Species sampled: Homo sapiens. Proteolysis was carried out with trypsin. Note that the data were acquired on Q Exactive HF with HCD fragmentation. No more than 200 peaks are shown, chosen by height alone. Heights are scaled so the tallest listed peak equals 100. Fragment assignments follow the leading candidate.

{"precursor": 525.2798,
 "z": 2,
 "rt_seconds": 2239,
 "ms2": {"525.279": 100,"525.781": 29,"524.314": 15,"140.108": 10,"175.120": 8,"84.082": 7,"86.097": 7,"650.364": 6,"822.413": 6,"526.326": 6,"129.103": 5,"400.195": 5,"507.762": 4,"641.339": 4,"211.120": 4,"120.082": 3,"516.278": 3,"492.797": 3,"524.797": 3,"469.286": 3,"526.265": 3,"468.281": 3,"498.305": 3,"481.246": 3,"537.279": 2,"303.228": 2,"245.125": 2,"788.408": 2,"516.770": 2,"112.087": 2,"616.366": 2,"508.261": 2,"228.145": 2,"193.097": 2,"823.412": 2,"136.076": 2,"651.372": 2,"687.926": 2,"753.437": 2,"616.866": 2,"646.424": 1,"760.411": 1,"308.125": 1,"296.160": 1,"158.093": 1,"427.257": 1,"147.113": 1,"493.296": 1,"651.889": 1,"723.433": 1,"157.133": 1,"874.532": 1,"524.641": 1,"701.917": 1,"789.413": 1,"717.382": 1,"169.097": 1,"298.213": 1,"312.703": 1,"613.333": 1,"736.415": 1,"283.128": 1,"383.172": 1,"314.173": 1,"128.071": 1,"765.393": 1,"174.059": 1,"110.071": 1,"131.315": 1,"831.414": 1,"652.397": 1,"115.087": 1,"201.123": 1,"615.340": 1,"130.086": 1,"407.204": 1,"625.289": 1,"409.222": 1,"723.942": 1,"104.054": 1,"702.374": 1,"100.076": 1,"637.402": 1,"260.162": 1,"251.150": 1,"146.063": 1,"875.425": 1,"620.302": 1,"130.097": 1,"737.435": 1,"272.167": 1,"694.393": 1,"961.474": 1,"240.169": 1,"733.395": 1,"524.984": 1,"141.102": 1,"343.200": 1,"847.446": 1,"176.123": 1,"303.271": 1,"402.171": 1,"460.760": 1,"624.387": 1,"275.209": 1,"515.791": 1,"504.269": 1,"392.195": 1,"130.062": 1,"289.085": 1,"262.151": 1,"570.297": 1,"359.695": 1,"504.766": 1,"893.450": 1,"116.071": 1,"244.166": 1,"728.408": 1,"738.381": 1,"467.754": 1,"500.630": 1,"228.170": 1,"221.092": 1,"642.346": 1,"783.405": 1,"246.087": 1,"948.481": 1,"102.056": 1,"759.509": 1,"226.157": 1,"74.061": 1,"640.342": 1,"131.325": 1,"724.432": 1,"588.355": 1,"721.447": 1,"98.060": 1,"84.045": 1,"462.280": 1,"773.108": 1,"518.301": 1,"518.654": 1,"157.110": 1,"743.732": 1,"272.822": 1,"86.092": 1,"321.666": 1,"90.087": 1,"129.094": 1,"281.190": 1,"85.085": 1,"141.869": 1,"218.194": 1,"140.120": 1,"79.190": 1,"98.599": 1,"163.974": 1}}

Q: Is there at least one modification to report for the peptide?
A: No modifications to list.

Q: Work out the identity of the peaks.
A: y1 +R 175.120, y2 +S 262.151, y3 +F 409.222, y5 +GA 537.279, y6 +L 650.364, y7 +D 765.393, y8 +G 822.413, b2 +AR 228.145, b4 +GD 400.195, b6 +LG 570.297, b7 +A 641.339, b8 +F 788.408, y1-H2O 157.110, y1-NH3 158.093, y2-NH3 245.125, y3-NH3 392.195, y9-NH3 961.474, y9-NH3++ 481.246, b2-NH3 211.120, b4-NH3 383.172, a8 760.411, parent-H2O++ 516.278, parent-NH3++ 516.770, parent++ 525.279, L/I immonium 86.097, R-NH3 immonium 112.087, F immonium 120.082, y1 M+1 176.123, parent++ M+1 525.781, b7 M+1 642.346, y6 M+1 651.372, b8 M+1 789.413, y8 M+1 823.412

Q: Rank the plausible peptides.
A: ARGDLGAFSR
Match confidence: 99%

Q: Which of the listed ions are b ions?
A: b2, b4, b6, b7 and b8.